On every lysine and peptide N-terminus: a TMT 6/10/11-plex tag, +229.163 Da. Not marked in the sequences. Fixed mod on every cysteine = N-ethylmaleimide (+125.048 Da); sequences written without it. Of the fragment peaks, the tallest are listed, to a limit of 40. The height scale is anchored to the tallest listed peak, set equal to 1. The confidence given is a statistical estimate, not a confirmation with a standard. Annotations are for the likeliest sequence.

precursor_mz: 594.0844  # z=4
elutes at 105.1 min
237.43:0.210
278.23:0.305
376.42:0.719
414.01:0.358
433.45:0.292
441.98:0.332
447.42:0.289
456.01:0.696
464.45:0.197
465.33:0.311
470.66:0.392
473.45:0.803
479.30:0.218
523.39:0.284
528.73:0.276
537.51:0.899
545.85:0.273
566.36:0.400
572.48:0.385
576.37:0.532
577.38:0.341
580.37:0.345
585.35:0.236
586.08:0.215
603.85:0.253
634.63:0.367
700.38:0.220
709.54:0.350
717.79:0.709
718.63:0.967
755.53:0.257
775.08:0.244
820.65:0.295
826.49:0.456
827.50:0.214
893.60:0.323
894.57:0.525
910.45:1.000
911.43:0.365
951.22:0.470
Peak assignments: y(1) +K = 376.42, y(2) +P = 473.45, y(2)^2 = 237.43, y(8)^2 = 603.85, y(9)^2 +C = 717.79, y(9)^3 = 479.30, b(5) = 755.53, b(6) +A = 826.49, b(12)^2 = 820.65, b(14)^2 +FN = 951.22, b(6) iso1 = 827.50
Peptide matches: {"LILADALCYAHTFNPK": 0.99}
Chemical formula: C105[13C]8H175N23[15N]2O28S; Theoretical neutral mass: 2372.2968 Da; Precursor mass error: +4.9 ppm; Explained intensity: 28%; Protein: Cytosol aminopeptidase (Lap3, Q9CPY7); Position in protein: 369-384; Protein's organism: Mus musculus; Residues the ladder does not order: L1-D5, Y9-T12, F13-N14

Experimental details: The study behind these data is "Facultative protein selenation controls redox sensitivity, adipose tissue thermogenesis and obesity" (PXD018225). The material is from Mus musculus. The study developed a mass spectrometric method to detect selenium incorporated into proteins in place of sulfur, focusing on thermogenic adipose tissue in mice. It examined facultative selenocysteine incorporation at cysteine sites such as UCP1 C253 and the effect of dietary selenium supplementation. Digestion protease: trypsin. The instrument in this experiment was LTQ Orbitrap Velos; ions were fragmented by CID. The fragment scans are low resolution (about ±0.5 m/z).